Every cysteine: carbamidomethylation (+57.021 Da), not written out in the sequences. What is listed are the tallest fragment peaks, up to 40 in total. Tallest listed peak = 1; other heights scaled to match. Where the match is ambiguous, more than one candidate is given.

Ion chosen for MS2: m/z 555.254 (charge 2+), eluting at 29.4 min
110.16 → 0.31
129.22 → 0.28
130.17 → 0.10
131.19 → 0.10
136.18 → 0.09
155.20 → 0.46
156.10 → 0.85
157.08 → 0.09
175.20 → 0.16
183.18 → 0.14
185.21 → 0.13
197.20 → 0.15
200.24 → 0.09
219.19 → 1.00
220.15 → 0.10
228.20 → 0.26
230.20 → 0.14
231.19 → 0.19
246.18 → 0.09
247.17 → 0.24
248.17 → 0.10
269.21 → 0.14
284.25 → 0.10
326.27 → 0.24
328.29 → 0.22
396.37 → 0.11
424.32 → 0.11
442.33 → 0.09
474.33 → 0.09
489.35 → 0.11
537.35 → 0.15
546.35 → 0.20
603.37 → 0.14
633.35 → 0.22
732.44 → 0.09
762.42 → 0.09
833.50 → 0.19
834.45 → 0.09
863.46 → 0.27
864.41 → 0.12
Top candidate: M(ox)VTESGYGLH 99%
Theoretical neutral mass: 1108.4859 Da; Cleavages seen: 7 of 9
Peak identities: 219.19 a2, 156.10 y1, 110.16 H immonium, 863.46 y8, 247.17 b2, 326.27 y3, 633.35 y6, 603.37 b6-H2O, 269.21 y2, 864.41 y8 isotope, 489.35 y4, 136.18 Y immonium, 762.42 y7

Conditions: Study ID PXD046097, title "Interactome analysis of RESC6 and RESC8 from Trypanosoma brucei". Source species: Trypanosoma brucei. Sample details: strain: procyclic form 29-13; material: mitochondrial extract; extract: streptavidin pulldown of biotinylated proteins; genotype: RESC6-TurboID, RESC14 RNAi. For digestion, trypsin was used. Tandem mass spectra were obtained on Orbitrap Fusion Lumos by means of HCD fragmentation. Fragment masses are of low resolution, good to about 0.5 m/z.